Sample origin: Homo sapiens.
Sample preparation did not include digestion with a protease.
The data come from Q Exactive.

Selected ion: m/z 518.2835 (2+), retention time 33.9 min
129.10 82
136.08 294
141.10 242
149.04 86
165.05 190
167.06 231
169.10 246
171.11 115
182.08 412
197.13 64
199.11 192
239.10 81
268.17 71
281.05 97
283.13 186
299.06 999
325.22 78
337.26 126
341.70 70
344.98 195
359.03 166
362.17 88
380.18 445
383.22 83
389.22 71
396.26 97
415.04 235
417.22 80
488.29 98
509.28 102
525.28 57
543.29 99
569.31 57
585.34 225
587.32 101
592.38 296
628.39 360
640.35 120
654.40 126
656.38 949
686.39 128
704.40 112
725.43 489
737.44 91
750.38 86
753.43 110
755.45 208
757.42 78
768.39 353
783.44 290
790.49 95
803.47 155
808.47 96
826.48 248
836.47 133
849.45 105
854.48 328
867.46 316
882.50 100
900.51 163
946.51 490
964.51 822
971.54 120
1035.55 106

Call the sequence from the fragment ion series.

Precursor neutral mass is 1034.552 Da (m/z 518.2835, charge state 2+).

Series: y; read from: C-terminus; start: water plus a proton (19.018):
y1 182.08: +163.06 = Y
y2 283.13: +101.05 = T
y3 380.18: +97.05 = P
y ion 768.39: +388.21 = unidentified residues
y ion 867.46: +99.07 = V
y ion 964.51: +97.05 = P
Step from the last y ion to MH+: 71.05 = A

From a start of one proton (1.007), the b ions read from the N-terminal end:
b2 169.10: +168.09 = possibly A + P (order not shown)
b3 268.17: +99.07 = V
b4 396.26: +128.09 = K
b5 543.29: +147.03 = M(+15.99)
b6 656.38: +113.09 = L/I
b7 753.43: +97.05 = P
b8 854.48: +101.05 = T
From the final b ion to the full peptide (MH+, water subtracted): 163.07 = Y

Answer: the peptide is APVKM(ox)LPTY, with calculated mass 1034.547 Da. The mass differences alone cannot distinguish L from I.

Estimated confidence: confident, 99%
Assigned peaks:
| m/z | ion |
|---|---|
| 136.08 | imm Y |
| 141.10 | a2 |
| 169.10 | b2 |
| 171.11 | int(PT-CO) |
| 182.08 | y1 |
| 197.13 | int(PV) |
| 199.11 | int(PT) |
| 268.17 | b3 |
| 283.13 | y2 |
| 325.22 | int(PVK) |
| 362.17 | y3-H2O |
| 380.18 | y3 |
| 389.22 | int(KM(ox)L) |
| 396.26 | b4 |
| 488.29 | int(VKM(ox)L) |
| 509.28 | p-H2O²⁺ |
| 525.28 | b5-H2O |
| 543.29 | b5 |
| 585.34 | int(PVKM(ox)L) |
| 592.38 | b6-CH4SO |
| 628.39 | a6 |
| 656.38 | b6 |
| 704.40 | y6-CH4SO |
| 725.43 | a7 |
| 750.38 | y6-H2O |
| 753.43 | b7 |
| 768.39 | y6 |
| 790.49 | b8-CH4SO |
| 803.47 | y7-CH4SO |
| 826.48 | a8 |
| 836.47 | b8-H2O |
| 849.45 | y7-H2O |
| 854.48 | b8 |
| 867.46 | y7 |
| 900.51 | y8-CH4SO |
| 946.51 | y8-H2O |
| 964.51 | y8 |
| 1035.55 | p |